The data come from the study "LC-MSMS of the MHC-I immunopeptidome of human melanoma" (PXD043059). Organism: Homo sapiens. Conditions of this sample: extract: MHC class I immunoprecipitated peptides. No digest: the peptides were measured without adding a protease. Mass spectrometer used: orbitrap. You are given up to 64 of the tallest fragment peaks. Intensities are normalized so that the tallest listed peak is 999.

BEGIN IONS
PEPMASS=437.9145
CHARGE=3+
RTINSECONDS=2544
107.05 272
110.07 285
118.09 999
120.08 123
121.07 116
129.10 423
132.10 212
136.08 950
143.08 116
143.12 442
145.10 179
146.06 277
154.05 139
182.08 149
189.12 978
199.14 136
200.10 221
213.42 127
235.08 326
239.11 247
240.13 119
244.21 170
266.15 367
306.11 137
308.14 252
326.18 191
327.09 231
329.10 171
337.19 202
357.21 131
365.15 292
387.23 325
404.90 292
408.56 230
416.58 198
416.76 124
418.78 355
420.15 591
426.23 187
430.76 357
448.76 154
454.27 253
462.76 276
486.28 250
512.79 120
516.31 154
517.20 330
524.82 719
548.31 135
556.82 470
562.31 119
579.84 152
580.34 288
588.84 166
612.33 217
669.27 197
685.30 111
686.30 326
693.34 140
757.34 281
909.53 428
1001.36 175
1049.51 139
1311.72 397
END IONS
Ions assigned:
ion	m/z
immonium H	110.07
y1	132.10
y2	189.12
b2	200.10
y3	326.18
precursor-CH4SO+++	416.58
y7++	418.78
y9-CH4SO++	524.82
y9-NH3++	548.31
y9++	556.82
b9++	562.31
y10-NH3++	612.33
precursor	1311.72
Candidate sequences: {"AQM[+15.9949]EKRLLHGL": "almost certain"}
Modifications: oxidation on M3; Calculated monoisotopic mass: 1310.7129 Da; Precursor error: +6.7 ppm; Share of listed intensity explained: 25%; Observed mass: 1310.722 Da; Order not shown by the fragments: A1-Q2, M3-E4, K5-L8